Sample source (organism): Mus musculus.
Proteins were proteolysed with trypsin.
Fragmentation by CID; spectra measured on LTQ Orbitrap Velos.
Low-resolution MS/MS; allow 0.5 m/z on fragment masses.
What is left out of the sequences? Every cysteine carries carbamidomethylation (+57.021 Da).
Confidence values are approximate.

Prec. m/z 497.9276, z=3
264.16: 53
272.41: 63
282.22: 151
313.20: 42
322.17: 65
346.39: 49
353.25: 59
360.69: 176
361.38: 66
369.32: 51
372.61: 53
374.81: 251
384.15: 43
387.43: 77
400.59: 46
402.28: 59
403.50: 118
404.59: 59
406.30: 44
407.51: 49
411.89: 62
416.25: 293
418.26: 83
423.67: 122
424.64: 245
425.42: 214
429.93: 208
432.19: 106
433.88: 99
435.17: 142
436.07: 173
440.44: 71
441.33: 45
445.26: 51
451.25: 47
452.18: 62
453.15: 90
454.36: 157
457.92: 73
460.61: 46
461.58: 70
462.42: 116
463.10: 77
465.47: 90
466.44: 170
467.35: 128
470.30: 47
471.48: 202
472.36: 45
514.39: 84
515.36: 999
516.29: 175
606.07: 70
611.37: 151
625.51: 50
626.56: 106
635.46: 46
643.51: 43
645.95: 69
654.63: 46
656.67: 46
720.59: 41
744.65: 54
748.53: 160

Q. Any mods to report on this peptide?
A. Yes, report a heavy SILAC label on R3, a heavy SILAC label on K10 and a heavy SILAC label on R12.

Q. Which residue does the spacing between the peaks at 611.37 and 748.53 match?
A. For a gap of 137.16, the match is histidine (H), with residue mass 137.06.

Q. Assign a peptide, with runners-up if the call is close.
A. ADR[+10.0083]EEHTQPK[+8.0142]PR[+10.0083]
Posterior probability: 0.99
Other contenders: none

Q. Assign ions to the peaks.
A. y2 (282.22), y3 (418.26), y4 (515.36), y5 (643.51), b3 (353.25), b5 (611.37), b6 (748.53), b6^2+ (374.81), b7-H2O^2+ (416.25), y4 isotope (516.29)